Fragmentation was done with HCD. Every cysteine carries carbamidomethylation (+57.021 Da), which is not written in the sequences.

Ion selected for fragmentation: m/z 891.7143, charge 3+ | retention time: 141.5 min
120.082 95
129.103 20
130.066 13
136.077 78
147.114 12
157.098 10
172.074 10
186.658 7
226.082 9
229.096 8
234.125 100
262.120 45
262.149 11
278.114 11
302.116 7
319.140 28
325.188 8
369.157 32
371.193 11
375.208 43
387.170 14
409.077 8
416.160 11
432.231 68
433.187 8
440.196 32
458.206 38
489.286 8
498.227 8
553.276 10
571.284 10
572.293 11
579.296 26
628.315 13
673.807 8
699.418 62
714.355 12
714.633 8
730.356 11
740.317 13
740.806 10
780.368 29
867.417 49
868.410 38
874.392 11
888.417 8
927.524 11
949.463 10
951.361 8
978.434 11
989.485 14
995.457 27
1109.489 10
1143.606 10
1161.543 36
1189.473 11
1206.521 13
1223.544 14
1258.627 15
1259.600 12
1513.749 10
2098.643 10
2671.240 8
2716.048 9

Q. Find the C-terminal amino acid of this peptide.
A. Lysine (K)

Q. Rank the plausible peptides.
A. NFGGGGSYNDFGNYNNQSSNFGPMK
Certainty: near certain

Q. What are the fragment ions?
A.
147.114 → y1
375.208 → y3
432.231 → y4
579.296 → y5
780.368 → y7
867.417 → y8
995.457 → y9
498.227 → y9 2+
1109.489 → y10
1223.544 → y11
1206.521 → y23 2+
262.120 → b2
319.140 → b3
433.187 → b5
129.103 → y1-H2O
978.434 → y9-NH3
302.116 → b3-NH3
416.160 → b5-NH3
951.361 → b10-H2O
234.125 → a2
172.074 → int. GN
278.114 → int. YN
120.082 → F immonium
136.077 → Y immonium

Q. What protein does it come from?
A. Heterogeneous nuclear ribonucleoprotein A1 (HNRNPA1, P09651), residues 305 to 329 (other genes whose proteins hold it: 2).

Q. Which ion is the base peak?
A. The ion at m/z 234.125 is a2, corresponding to the first 2 residues (NF), charge 1+, minus CO.